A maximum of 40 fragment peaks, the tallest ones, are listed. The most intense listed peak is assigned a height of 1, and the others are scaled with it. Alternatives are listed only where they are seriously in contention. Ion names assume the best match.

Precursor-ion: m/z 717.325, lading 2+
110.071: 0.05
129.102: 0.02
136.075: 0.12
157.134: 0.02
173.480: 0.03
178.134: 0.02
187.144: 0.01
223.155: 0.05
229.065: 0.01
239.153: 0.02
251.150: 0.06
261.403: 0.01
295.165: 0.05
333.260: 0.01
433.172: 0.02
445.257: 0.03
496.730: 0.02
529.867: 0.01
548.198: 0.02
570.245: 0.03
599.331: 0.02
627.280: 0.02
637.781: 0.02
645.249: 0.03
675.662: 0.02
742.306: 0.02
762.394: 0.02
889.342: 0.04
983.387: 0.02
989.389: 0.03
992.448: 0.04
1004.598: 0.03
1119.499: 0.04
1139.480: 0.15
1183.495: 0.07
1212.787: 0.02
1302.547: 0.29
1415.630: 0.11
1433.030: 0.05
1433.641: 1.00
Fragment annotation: imm H (110.071), imm Y (136.075), a2 (223.155), b2 (251.150), y2 (295.165), int(PGYD) (433.172), b4 (445.257), b9++ (496.730), int(PGYDD) (548.198), b10++ (570.245), b6 (599.331), int(PPPGYD) (627.280), int(PPGYDD) (645.249), b7 (762.394), y8 (989.389), b9 (992.448), y10-CH4SO (1119.499), b10 (1139.480), y10 (1183.495), b11 (1302.547), precursor (1433.641)
Matches: {"HLPPPGYDDM[Oxidation]YL": 0.99}
Molecular formula: C66H92N14O20S; Calculated mass: 1432.6333 Da; Matched intensity: 81%; Source protein: Proteasome inhibitor PI31 subunit (PSMF1, Q92530); Location: 260-271; Protein's organism: Homo sapiens; Residues the ladder does not order: H1-L2, P5-G6

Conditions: The sample material stems from Homo sapiens. Recorded for this sample: run type: fraction series; strain: SK-N-MC expressing HLA-A*02:01; material: cells; health: Ewing sarcoma; treatment: untreated; extract: HLA class I peptides (bb7.2 immunoprecipitation); fraction: 5. A protease was not used on the sample before the peptides were measured. The measurements were made on Orbitrap Fusion.